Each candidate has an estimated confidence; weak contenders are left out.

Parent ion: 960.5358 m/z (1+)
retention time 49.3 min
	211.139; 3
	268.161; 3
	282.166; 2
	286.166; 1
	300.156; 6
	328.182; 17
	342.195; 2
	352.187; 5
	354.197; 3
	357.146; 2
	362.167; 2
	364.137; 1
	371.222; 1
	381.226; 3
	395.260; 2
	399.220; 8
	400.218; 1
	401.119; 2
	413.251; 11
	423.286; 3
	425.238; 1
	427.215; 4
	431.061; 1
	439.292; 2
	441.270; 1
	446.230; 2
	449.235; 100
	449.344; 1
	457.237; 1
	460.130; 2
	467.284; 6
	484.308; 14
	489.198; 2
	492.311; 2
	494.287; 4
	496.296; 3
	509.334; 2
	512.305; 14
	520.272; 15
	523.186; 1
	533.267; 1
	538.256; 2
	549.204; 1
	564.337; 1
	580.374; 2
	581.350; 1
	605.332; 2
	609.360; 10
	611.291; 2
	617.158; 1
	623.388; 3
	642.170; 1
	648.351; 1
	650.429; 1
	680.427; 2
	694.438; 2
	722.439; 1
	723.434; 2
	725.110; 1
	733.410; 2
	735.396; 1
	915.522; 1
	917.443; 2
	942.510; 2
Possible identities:
- LVDLAPLGY: 99%
Mods: none
Molecular formula: C46H73N9O13
Mass error: -4.4 ppm
Explained intensity: 69%
Bonds covered: 5 of 8
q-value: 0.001
Source protein: Probable E3 ubiquitin-protein ligase DTX2 (DTX2, Q86UW9)
Species: Homo sapiens
Observed mass: 959.529 Da
Peak annotations: int(PL) at 211.139, int(PLG) at 268.161, int(DLA) at 300.156, b3+ at 328.182, y3+ at 352.187, int(LAPL) at 395.260, int(VDLA) at 399.220, int(VDLA) isotope at 400.218, b4+ at 441.270, y4+ at 449.235, a5+ at 484.308, b5-H2O+ at 494.287, b5+ at 512.305, y5+ at 520.272, b6+ at 609.360, a7+ at 694.438, b7+ at 722.439, parent-H2O+ at 942.510

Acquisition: The sample is from Homo sapiens. Recorded for this sample: material: pleural effusion cells; clinical group: epithelioid malignant pleural mesothelioma; extract: HLA class I peptides (W6/32 immunoprecipitation). The peptides were measured without protease digestion. These spectra were measured on Bruker Daltonics timsTOF series.